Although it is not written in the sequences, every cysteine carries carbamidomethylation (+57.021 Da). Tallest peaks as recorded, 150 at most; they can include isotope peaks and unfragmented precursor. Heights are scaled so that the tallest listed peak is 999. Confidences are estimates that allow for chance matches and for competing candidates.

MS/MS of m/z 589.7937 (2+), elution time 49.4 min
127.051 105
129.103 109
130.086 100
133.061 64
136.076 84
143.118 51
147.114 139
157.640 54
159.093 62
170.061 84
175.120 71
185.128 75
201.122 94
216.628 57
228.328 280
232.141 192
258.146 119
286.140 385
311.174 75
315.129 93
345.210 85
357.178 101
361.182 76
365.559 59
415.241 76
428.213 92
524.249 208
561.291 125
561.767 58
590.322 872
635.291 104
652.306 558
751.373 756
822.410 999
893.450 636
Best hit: GDLAAVQYEGR
How sure: 99%
Other possibilities: none in contention
Modified residues: none
Monoisotopic mass: 1177.5728 Da
Share of listed intensity explained: 65%
Backbone bonds with an ion: 9 of 10
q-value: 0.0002
From protein: Peptidyl-prolyl cis-trans isomerase (fkpA, A0AAX2J548)
Protein positions: 163-173
Taxon: Kingella kingae
Fragment assignments: 136.08 -> immonium Y; 175.12 -> y1; 185.13 -> internal-LA; 232.14 -> y2; 258.15 -> a3; 286.14 -> b3; 357.18 -> b4; 361.18 -> y3; 428.21 -> b5; 524.25 -> y4; 561.29 -> y10^2+; 635.29 -> y5-NH3; 652.31 -> y5; 751.37 -> y6; 822.41 -> y7; 893.45 -> y8

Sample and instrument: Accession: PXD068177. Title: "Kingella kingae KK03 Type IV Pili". Organism(s): Kingella kingae PYKK081. Recorded for this sample: strain: KK03; genotype: wild type; material: purified type IV pili; medium: chocolate agar. Digestion protease: trypsin. Spectrometer: Orbitrap Exploris 480.